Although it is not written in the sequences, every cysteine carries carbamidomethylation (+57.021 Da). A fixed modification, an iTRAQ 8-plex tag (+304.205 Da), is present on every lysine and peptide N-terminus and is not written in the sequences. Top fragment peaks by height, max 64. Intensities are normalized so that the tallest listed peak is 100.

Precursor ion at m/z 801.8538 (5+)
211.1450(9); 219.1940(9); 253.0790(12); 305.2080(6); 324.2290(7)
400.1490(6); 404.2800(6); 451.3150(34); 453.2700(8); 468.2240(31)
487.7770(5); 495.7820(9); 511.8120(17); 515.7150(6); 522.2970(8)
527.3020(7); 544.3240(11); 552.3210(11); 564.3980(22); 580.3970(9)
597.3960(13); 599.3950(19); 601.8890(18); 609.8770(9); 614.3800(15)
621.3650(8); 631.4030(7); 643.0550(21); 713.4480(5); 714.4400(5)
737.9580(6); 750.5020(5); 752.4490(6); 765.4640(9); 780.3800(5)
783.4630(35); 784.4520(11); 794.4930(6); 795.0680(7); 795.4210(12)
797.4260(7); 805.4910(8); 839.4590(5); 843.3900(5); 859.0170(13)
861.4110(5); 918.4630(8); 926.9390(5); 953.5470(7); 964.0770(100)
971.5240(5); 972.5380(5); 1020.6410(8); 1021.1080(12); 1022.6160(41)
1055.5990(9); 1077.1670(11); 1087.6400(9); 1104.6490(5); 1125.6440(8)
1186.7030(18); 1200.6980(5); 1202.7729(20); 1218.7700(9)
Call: VNLSSPM[+15.9949]ASDVCASLLLPLELLTRPGVTDALK
ID confidence: 90%
Next best: n/a
PTMs: oxidation on M7
Theoretical neutral mass: 4004.2151 Da
Precursor error: +4.4 ppm
Explained intensity: 37%
Cleavages seen: 11 of 31
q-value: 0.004
Source protein: UBA domain-containing protein (PHATRDRAFT_36043, B7G082)
Observed mass: 4004.233 Da
Order not shown by the fragments: N2-L3, S4-L15, P18-L19, L22-R24, P25-A30
Ions assigned: 324.2290 [LLP internal] | 404.2800 [b1] | 451.3150 [y1] | 453.2700 [LPLE internal] | 544.3240 [y8-NH3(2+)] | 564.3980 [y2] | 614.3800 [b3-NH3] | 631.4030 [b3] | 643.0550 [y15(3+)] | 737.9580 [y11(2+)] | 794.4930 [y12(2+)] | 859.0170 [y13(2+)] | 964.0770 [y15(2+)] | 1020.6410 [y16(2+)] | 1077.1670 [y17(2+)] | 1087.6400 [y8-NH3] | 1104.6490 [y8]

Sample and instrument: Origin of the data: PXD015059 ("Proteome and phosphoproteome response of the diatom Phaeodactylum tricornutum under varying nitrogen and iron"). The origin of the sample is Phaeodactylum tricornutum. Sample conditions: material: cells. Digest: trypsin. Data were collected on LTQ Orbitrap Velos.